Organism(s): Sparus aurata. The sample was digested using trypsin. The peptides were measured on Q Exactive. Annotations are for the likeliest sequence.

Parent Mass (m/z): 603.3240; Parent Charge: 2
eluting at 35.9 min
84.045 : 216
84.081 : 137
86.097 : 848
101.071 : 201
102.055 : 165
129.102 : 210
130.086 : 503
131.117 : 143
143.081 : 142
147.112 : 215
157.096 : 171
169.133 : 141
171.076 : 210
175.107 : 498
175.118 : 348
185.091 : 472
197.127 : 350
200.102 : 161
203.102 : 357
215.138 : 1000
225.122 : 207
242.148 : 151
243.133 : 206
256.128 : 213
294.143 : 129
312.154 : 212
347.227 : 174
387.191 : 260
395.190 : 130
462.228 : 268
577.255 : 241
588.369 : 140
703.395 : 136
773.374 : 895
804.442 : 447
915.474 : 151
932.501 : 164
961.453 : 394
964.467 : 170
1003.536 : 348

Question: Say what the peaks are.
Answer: 147.112 (y1+), 347.227 (y3+), 588.369 (y5+), 703.395 (y6+), 804.442 (y7+), 932.501 (y8+), 1003.536 (y9+), 203.102 (b2+), 129.102 (y1-H2O+), 130.086 (y1-NH3+), 915.474 (y8-NH3+), 185.091 (b2-H2O+), 256.128 (b3-H2O+), 175.107 (a2+), 200.102 (internal AQ), 242.148 (internal IQ), 84.045 (imm. Q-NH3), 84.081 (imm. K-NH3), 86.097 (imm. L/I), 101.071 (imm. Q)

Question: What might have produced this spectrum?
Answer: TTAQTDIQSLK
How sure: 0.99
Probable second peptide in the scan: EISTPVDTADR, charge 2, m/z 602.29; its peaks: 175.118 (y1+), 243.133 (b2+), 462.228 (y4+), 577.255 (y5+), 773.374 (y7+), 961.453 (y9+)